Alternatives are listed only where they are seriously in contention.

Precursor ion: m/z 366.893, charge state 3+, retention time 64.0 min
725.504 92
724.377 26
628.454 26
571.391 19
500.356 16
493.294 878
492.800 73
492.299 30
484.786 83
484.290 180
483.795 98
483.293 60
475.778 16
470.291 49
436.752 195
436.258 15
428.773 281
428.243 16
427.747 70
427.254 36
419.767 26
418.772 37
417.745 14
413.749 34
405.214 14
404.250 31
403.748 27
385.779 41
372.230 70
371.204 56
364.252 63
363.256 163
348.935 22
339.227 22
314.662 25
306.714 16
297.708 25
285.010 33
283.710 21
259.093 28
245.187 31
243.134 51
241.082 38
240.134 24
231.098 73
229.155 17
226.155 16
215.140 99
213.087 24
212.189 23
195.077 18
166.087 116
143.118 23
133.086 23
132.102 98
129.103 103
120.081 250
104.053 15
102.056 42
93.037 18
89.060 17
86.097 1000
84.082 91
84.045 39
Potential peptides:
  LEERGRILL: 50%
  LEERGRILI: 50%
Precursor neutral mass: 1097.657 Da
Assigned peaks for the first candidate: 84.045 Imm-E-H2O; 86.097 Imm-L/I; 102.056 Imm-E; 132.102 y1; 215.140 a2; 231.098 int EE-CO; 241.082 int EE-H2O; 243.134 b2; 245.187 y2; 259.093 int EE; 364.252 y6^2+; 371.204 b6^2+; 419.767 y7-H2O^2+; 427.747 b7^2+; 428.773 y7^2+; 475.778 b8-NH3^2+; 484.290 b8^2+; 484.786 y8-NH3^2+; 493.294 y8^2+; 571.391 y5; 724.377 b6-NH3

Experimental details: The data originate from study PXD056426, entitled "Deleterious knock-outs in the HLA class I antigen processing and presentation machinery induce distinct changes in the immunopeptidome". Sample: Homo sapiens. The sample: strain: HAP1; material: cultured cells; extract: HLA class I immunopeptides (W6/32 immunoprecipitation). Was there a digestion step? No, the peptides were measured without protease treatment. Which instrument and fragmentation? Q Exactive HF and HCD.